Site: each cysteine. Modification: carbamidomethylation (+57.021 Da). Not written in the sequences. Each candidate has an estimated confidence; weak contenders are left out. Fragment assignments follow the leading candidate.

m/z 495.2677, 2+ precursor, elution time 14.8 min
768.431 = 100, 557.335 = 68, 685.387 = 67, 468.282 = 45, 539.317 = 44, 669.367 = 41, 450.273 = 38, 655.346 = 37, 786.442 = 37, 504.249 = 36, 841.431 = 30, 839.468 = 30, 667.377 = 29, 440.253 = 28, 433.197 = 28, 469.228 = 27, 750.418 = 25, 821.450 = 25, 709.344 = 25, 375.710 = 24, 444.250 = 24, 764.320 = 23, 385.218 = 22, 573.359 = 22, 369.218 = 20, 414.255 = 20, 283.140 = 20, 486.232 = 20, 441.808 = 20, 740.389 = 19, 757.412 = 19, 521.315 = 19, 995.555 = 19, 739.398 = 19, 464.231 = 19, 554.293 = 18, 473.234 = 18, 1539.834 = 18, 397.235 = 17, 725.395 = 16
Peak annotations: {"433.197": "y4", "468.282": "b5-H2O", "486.232": "y5-H2O", "504.249": "y5", "539.317": "b6-H2O", "557.335": "b6", "667.377": "b7-H2O", "685.387": "b7", "768.431": "b8-H2O", "786.442": "b8", "839.468": "b9-H2O"}
Candidate: LTVTAAQTAN (75%)
Observed mass: 988.521 Da

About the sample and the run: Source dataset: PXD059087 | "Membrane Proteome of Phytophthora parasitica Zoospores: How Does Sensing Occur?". The specimen is from Phytophthora nicotianae. Experimental condition: material: zoospore cell body membrane fraction; time: zoospore stage; medium: V8 liquid medium, then 2% water agar for 7 days, zoospores released in water; extract: membrane-enriched (Mem-PER), SDS-PAGE gel band in-gel tryptic digest. Proteolysis: trypsin. Measured on timsTOF Pro.